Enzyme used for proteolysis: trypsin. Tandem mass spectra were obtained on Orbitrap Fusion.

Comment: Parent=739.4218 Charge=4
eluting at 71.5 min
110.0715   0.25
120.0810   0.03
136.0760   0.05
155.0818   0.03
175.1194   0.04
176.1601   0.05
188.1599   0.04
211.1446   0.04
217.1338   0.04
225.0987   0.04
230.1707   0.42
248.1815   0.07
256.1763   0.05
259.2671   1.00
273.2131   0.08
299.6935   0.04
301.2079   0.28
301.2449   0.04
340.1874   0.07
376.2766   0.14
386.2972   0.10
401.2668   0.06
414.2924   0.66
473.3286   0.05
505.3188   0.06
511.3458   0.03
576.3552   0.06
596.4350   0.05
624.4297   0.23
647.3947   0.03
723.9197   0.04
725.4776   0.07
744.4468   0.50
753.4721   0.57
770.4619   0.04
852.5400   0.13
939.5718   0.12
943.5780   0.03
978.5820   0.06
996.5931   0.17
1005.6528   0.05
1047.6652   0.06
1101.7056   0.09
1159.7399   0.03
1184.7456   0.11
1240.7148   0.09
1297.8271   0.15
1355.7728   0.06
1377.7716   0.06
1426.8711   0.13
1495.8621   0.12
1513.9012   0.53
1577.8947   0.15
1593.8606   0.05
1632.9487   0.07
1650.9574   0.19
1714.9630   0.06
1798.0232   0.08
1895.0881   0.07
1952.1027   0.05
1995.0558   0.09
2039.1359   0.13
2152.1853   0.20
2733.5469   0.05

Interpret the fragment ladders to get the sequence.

Taking the precursor at m/z 739.4218 with its charge of 4+, we get a neutral mass of 2953.658 Da.

y series, C-terminal end first, starting from the mass of water plus a proton (19.018):
y1 376.2766: +357.2588 = K(+229.16)
y2 505.3188: +129.0422 = E
y3 576.3552: +71.0364 = A
y4 647.3947: +71.0395 = A
y5 744.4468: +97.0521 = P
y6 1101.7056: +357.2588 = K(+229.16)
y? 1577.8947: +476.1891 = residues not identified by this step
y? 1714.9630: +137.0683 = H
From: last y ion; to: whole peptide (MH+); difference: 1239.70 = residues not identified by this step

Starting from a proton (1.007), the b series reads from the N-terminus:
b1 301.2079: +300.2006 = A with the terminal +229.16
b2 414.2924: +113.0845 = L/I
b3 511.3458: +97.0534 = P
b4 624.4297: +113.0839 = L/I
b5 753.4721: +129.0424 = E
b6 852.5400: +99.0679 = V
b7 939.5718: +87.0318 = S
b8 996.5931: +57.0213 = G
b10 1240.7148: +244.1217 = a gap (could be F + P, or L/I + M, in either order)
b11 1377.7716: +137.0568 = H
b13 1593.8606: +216.0890 = a gap (could be D + T, or E + S, in either order)

b 1593.8606 plus y 1101.7056 differs from the neutral mass plus two protons by 260.11 = a gap (could be L/I + M(+15.99), or P + Y, in either order)

These steps get as far as (+229.16)-ALPLEVSG{244.1217}H{216.0890}{260.11}K(+229.16)PAAEK(+229.16), leaving the gaps open. Mass does not tell L from I, so L stands for either.

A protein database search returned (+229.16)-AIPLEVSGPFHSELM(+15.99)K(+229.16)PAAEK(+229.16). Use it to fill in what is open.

- PF: calculated 244.121, observed 244.1217
- SE: calculated 216.075, observed 216.0890
- LM(+15.99): calculated 260.119, observed 260.11
Total: 2953.656 Da calculated, 2953.658 Da from the precursor.

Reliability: 99%
Identified fragments: b2 414.29 | b5 753.47 | y10-CH4SO 1513.90 | y5 744.45 | intact tag 230.17 | b1 301.21 | immonium H 110.07 | b4 624.43 | y11-CH4SO 1650.96 | b8 996.59 | y10 1577.89 | y8-CH4SO 1297.83 | y1 376.28 | y15-CH4SO 2039.14 | b6 852.54 | y9-CH4SO 1426.87 | b7 939.57 | y7-CH4SO 1184.75 | a2 386.30 | b10 1240.71 | y6 1101.71 | a1 273.21 | y12-CH4SO 1798.02 | a5 725.48 | PLE internal 340.19 | y13-CH4SO 1895.09 | y3 576.36 | b11 1377.77 | b8-H2O 978.58 | y11 1714.96 | y2 505.32 | y14-CH4SO 1952.10 | b13 1593.86 | a4 596.44 | IP internal 211.14 | HS internal 225.10 | b3 511.35 | immonium F 120.08 | GP internal 155.08 | y4 647.39